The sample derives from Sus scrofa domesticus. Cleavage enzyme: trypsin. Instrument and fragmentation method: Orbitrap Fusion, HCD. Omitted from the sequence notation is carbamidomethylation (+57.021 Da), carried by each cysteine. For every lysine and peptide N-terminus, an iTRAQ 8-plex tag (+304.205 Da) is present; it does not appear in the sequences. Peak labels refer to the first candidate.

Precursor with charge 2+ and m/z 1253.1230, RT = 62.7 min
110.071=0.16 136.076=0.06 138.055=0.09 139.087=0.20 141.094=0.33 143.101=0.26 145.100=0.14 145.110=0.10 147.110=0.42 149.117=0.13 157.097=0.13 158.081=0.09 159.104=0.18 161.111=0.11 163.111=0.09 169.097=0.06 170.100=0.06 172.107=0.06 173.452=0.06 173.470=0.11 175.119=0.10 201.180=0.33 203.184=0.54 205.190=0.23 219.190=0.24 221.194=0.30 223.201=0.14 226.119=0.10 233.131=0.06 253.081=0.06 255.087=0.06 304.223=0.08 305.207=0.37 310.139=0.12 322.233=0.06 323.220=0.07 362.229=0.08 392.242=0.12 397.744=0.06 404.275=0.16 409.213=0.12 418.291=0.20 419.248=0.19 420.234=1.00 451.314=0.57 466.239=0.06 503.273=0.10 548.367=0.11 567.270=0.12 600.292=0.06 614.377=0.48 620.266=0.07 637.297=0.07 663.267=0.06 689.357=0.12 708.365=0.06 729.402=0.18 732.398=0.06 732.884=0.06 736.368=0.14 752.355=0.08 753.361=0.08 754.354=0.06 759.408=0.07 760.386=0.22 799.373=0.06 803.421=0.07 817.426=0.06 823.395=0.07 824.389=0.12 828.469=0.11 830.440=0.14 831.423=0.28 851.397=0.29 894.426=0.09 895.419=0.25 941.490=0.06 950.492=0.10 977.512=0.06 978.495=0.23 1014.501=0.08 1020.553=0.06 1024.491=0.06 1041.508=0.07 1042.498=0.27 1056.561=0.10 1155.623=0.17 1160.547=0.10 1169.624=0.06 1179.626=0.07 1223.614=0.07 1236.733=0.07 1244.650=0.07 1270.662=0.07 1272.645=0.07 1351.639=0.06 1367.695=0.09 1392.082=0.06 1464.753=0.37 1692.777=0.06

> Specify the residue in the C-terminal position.
Lysine, K.

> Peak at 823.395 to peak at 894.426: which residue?
The difference is 71.031, which corresponds to alanine (A), residue mass 71.037.

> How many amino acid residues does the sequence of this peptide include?
The peptide has 17 residues.

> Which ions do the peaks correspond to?
mz,ion
451.314,y1 +K
614.377,y2 +Y
729.402,y3 +D
828.469,y4 +V
1056.561,y7 +GGN
1155.623,y8 +V
1270.662,y9 +D
1367.695,y10 +P
1464.753,y11 +P
732.884,y11 2+
419.248,b1 +N
752.355,b3 +M(ox)W
823.395,b4 +A
894.426,b5 +A
1041.508,b6 +F
759.408,b4-CH4SO
830.440,b5-CH4SO
977.512,b6-CH4SO
1024.491,b6-NH3
136.076,immonium Y
305.207,cleaved tag

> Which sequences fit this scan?
NM(ox)WAAFPPDVGGNVDYK - 98%

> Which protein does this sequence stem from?
Myosin light chain phosphorylatable fast skeletal muscle protein (Mylpf, Q19AA7), residues 138 to 154 (shared; other genes: 2).

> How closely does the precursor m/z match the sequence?
The error is -12.2 ppm, given a calculated m/z of 1253.1383.

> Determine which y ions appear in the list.
y1, y2, y3, y4, y7, y8, y9, y10 and y11.

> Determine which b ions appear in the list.
b1, b3, b4, b5 and b6.